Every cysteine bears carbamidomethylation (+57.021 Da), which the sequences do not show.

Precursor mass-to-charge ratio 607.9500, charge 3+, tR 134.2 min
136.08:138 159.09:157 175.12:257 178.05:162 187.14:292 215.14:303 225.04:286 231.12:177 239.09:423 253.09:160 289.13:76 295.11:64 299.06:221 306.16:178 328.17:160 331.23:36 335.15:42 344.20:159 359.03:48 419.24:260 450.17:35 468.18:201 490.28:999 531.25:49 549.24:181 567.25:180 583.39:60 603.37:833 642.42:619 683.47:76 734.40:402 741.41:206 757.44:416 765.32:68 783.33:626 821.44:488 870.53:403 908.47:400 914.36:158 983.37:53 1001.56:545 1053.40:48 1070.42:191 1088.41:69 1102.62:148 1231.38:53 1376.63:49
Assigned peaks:
y1: 175.12
b2: 253.09
y2-NH3: 289.13
y2: 306.16
y3: 419.24
b4-H2O: 450.17
b4: 468.18
y4: 490.28
b5-H2O: 549.24
b5: 567.25
y5: 603.37
y6: 734.40
b7-H2O: 765.32
b7: 783.33
y7: 821.44
y8: 908.47
b8: 914.36
b9-H2O: 983.37
b10-H2O: 1070.42
Call: DHNTVTDMSSMIALMR - confident
PTMs: none | Elemental formula: C73H124N22O26S3 | Calculated mass: 1820.8219 Da | Intensity explained: 52% | Cleavages seen: 12 of 15 | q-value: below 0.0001 | Protein's organism: Caenorhabditis elegans | Precursor neutral mass: 1820.828 Da

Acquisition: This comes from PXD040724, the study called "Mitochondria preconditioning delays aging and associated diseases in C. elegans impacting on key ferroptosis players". Origin (species): Caenorhabditis elegans. Sample conditions: material: whole worms; extract: tryptic digest of worm lysate. The digesting enzyme was trypsin. Measurements were performed with Q Exactive as the instrument.